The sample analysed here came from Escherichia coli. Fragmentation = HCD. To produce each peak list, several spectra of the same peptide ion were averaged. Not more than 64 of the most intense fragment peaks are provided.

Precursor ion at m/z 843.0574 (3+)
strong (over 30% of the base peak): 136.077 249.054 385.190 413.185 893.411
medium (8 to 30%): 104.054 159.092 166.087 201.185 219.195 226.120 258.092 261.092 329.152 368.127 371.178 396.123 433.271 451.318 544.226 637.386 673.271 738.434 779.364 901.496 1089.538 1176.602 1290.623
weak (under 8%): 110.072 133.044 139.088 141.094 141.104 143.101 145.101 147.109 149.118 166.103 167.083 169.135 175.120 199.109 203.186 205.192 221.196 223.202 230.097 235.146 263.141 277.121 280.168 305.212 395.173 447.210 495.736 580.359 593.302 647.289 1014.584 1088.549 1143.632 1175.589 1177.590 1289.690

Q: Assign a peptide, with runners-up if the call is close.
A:
1. (+304.21)-QC(+57.02)ADNPVSNPC(+57.02)LFEYVYF (confidence 99%)

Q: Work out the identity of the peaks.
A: 166.09: y1; 329.15: y2; 433.27: b1; 593.30: b2; 779.36: b4; 893.41: b5; 1089.54: b7; 1176.60: b8; 1290.62: b9; 371.18: internal PC(+57.02)L; 647.29: internal PC(+57.02)LFE; 133.04: imm(C(cam)); 136.08: imm(Y); 305.21: cleaved tag; 1177.59: b8 isotope

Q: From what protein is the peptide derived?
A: Amidophosphoribosyltransferase (purF, P0AG16), residues 243 to 260.

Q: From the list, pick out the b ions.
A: b1, b2, b4, b5, b7, b8 and b9.

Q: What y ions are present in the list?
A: y1 and y2.